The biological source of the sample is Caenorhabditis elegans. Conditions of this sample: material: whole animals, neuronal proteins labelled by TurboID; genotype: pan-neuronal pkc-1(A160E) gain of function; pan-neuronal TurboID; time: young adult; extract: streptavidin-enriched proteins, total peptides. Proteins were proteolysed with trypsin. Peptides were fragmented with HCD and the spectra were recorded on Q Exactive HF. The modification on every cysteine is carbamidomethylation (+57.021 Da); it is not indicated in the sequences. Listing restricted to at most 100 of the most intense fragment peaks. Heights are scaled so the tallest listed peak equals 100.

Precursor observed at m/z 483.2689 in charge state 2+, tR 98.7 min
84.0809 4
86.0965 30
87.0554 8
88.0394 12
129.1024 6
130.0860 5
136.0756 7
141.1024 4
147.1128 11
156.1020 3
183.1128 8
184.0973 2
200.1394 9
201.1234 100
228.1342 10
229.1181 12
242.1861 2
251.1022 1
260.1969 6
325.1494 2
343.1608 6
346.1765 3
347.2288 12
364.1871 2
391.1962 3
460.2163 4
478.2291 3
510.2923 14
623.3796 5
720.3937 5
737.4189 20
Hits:
#1 DLNIYSLK | 0.99
Modified residues: none | Chemical formula: C44H72N10O14 | Monoisotopic mass: 964.5229 Da | Precursor mass error: +0.3 ppm | Cleavages seen: 6 of 7 | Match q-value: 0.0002 | Measured neutral mass: 964.523 Da | Order not shown by the fragments: D1-L2
Annotation:
K-NH3 immonium: 84.0809
L/I immonium: 86.0965
N immonium: 87.0554
a1: 88.0394
y1-H2O: 129.1024
y1-NH3: 130.0860
Y immonium: 136.0756
y1: 147.1128
int LN-CO: 200.1394
a2: 201.1234
int LN: 228.1342
b2: 229.1181
y2-H2O: 242.1861
int YS: 251.1022
y2: 260.1969
b3-H2O: 325.1494
b3: 343.1608
int IYS-H2O: 346.1765
y3: 347.2288
int IYS: 364.1871
int NIY: 391.1962
int NIYS: 478.2291
y4: 510.2923
y5: 623.3796
y6-NH3: 720.3937
y6: 737.4189